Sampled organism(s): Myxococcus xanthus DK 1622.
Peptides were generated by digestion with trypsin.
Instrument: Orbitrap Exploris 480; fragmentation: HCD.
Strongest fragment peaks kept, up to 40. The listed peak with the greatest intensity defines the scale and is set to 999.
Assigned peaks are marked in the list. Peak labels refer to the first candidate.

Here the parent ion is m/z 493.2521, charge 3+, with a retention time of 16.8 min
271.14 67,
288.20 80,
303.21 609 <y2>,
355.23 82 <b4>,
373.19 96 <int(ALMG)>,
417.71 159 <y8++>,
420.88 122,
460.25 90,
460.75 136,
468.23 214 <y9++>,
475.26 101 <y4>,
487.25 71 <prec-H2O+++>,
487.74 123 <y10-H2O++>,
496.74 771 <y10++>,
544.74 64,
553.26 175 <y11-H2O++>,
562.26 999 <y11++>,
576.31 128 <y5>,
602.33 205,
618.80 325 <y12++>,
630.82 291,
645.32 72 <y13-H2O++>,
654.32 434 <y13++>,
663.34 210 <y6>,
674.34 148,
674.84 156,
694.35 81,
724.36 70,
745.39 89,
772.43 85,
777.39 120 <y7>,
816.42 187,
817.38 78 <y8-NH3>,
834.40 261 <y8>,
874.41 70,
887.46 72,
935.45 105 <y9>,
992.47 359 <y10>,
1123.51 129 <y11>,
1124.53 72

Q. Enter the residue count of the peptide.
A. It has 15 residues.

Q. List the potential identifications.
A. GIALMGTGNSTGDKR
ID confidence: confident
Likely interfering peptide: AAAGIAAGDLR, 2+, precursor 493.28. Ions: b4 271.14, y2 288.20, y4 460.25, y6 602.33, y8 772.43